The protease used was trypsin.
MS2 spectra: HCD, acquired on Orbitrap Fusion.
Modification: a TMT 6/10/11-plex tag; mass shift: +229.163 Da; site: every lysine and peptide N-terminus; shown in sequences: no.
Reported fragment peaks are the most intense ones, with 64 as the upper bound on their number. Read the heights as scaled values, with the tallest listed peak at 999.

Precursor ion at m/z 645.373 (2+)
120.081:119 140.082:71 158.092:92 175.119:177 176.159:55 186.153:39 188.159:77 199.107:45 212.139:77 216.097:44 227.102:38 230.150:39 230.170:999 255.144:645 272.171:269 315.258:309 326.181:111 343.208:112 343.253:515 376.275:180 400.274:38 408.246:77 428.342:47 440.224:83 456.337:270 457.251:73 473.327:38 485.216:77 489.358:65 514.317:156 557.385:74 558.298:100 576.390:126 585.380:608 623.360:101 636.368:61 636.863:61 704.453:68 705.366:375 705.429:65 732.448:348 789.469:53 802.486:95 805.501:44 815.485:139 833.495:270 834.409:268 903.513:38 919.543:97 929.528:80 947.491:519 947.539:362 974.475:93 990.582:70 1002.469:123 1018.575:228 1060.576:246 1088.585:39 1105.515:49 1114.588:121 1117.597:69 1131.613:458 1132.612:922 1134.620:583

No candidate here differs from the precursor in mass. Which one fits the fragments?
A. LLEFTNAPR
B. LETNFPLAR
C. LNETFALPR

Option: A; peptide: LLEFTNAPR.

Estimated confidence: secure, 99%
Peak annotations: 120.081 is imm. F, 158.092 is y1-NH3, 175.119 is y1, 216.097 is int(TN), 230.170 is cleaved tag, 255.144 is y2-NH3, 272.171 is y2, 315.258 is a1, 326.181 is y3-NH3, 343.208 is y3, 343.253 is b1, 428.342 is a2, 440.224 is y4-NH3, 456.337 is b2, 457.251 is y4, 557.385 is a3, 558.298 is y5, 585.380 is b3, 636.368 is prec-H2O++, 636.863 is prec-NH3++, 704.453 is a4, 705.366 is y6, 732.448 is b4, 805.501 is a5, 815.485 is b5-H2O, 833.495 is b5, 834.409 is y7, 919.543 is a6, 929.528 is b6-H2O, 947.491 is y8, 947.539 is b6, 990.582 is a7, 1018.575 is b7